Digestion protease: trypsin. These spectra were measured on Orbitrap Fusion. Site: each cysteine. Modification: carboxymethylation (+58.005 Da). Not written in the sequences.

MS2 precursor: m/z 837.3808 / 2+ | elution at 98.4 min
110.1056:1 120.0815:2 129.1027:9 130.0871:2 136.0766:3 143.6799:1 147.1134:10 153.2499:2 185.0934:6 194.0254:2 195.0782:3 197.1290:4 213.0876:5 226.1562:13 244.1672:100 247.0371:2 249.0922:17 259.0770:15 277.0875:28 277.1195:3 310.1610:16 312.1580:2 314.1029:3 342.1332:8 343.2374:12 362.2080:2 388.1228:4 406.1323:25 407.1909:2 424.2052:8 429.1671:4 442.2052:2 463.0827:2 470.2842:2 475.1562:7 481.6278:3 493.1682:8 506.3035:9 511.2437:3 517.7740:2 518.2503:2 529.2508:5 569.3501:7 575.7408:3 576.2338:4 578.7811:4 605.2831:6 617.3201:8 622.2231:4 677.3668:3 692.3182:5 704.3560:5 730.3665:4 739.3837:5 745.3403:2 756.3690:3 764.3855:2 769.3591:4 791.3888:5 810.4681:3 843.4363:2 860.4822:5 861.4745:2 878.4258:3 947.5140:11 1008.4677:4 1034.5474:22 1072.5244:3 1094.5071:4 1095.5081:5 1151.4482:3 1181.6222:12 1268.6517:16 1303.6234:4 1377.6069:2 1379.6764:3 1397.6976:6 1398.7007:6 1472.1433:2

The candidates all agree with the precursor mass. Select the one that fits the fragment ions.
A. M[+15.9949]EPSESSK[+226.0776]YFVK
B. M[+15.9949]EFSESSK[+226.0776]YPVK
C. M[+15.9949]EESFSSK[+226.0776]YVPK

Answer: C
Matched b and y ions: 3 for A, 9 for B and 14 for C.

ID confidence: high, 90%
Fragment assignments: 244.17 = y2, 277.09 = b2, 406.13 = b3, 1034.55 = y7, 249.09 = a2, 1268.65 = y9, 259.08 = b2-H2O, 226.16 = y2-H2O, 1181.62 = y8, 343.24 = y3, 947.51 = y6, 147.11 = y1, 129.10 = y1-H2O, 506.30 = y4, 493.17 = b4, 342.13 = b3-CH4SO, 617.32 = int K[+226.0776]YV, 475.16 = b4-H2O, 1398.70 = y10 13C, 1397.70 = y10, 605.28 = int SK[+226.0776]Y, 692.32 = int SSK[+226.0776]Y, 860.48 = y5, 213.09 = b2-CH4SO, 529.25 = int SSK[+226.0776], 704.36 = int SK[+226.0776]YV, 197.13 = int VP, 576.23 = b8-NH3++, 429.17 = b4-CH4SO, 388.12 = b3-H2O, 622.22 = b5-H2O, 136.08 = imm. Y, 1379.68 = y10-H2O, 511.24 = int SSK[+226.0776]-H2O, 1151.45 = b8-NH3, 575.74 = b8-H2O++, 130.09 = y1-NH3, 120.08 = imm. F, 518.25 = int K[+226.0776]Y, 517.77 = y7++